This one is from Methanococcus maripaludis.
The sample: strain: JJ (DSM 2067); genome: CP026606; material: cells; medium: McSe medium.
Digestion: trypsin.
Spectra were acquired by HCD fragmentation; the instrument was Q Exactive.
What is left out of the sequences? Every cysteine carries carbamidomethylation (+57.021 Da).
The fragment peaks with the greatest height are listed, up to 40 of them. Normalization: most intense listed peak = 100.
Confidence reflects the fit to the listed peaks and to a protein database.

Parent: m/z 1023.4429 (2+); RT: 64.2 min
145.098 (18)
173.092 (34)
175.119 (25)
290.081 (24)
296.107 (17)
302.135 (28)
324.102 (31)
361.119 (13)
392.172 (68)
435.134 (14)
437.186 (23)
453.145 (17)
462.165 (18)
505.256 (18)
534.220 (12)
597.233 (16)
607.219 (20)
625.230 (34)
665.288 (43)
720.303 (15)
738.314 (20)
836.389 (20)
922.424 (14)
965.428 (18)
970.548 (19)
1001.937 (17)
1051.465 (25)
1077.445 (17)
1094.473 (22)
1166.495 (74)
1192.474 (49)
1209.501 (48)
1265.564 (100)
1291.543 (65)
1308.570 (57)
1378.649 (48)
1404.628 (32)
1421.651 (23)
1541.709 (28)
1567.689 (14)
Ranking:
  TAECYIVDEEK(carb)CIGCR	90%
Molecular formula: C82H132N24O31S3
Theoretical neutral mass: 2044.8652 Da
Mass error: +2.9 ppm
Matched intensity: 72%
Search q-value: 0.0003
Residues the ladder does not order: T1-A2, G14-C15
Fragment assignments: 392.172 = y3+, 1291.543 = y10-NH3+, 1308.570 = y10+, 1192.474 = b10-H2O+, 1209.501 = y9+, 665.288 = y5+, 625.230 = b5+, 173.092 = b2+, 1404.628 = y11-NH3+, 324.102 = internal-CY, 302.135 = b3+, 175.119 = y1+, 290.081 = internal-EC, 437.186 = internal-CYI, 1421.651 = y11+, 1094.473 = y8+, 738.314 = b6+, 836.389 = y6+, 607.219 = b5-H2O+, 145.098 = a2+, 462.165 = b4+, 965.428 = y7+, 505.256 = y4+, 1077.445 = y8-NH3+, 453.145 = internal-ECY, 296.107 = internal-CY-CO, 597.233 = a5+, 720.303 = b6-H2O+, 1567.689 = y12-NH3+, 435.134 = internal-ECY-H2O, 361.119 = internal-AEC